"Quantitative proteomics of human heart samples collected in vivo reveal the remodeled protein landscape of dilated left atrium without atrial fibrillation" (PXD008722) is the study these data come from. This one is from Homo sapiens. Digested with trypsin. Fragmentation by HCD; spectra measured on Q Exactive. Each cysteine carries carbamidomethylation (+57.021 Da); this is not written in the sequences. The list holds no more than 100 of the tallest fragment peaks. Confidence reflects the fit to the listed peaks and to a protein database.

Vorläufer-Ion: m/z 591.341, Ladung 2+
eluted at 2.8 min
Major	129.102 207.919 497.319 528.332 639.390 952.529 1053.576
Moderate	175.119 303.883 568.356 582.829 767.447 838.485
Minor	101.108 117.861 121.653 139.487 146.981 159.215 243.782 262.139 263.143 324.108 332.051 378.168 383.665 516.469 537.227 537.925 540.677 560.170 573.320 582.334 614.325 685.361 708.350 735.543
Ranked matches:
- KTNAQAAPKPR: very strong
PTMs: none
Chemical formula: C50H88N18O15
Matched intensity: 48%
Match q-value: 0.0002
Source protein: Microtubule-associated protein 1S (MAP1S, Q66K74)
Protein positions: 553-563
Taxon: Homo sapiens
Order not shown by the fragments: P8-P10
Marked peaks:
a1+: 101.108
y1+: 175.119
b5-H2O++: 263.143
y4+: 497.319
y5+: 568.356
precursor-H2O++: 582.334
precursor-NH3++: 582.829
b6+: 614.325
y6+: 639.390
b7+: 685.361
y7+: 767.447
y8+: 838.485
y9+: 952.529
y10+: 1053.576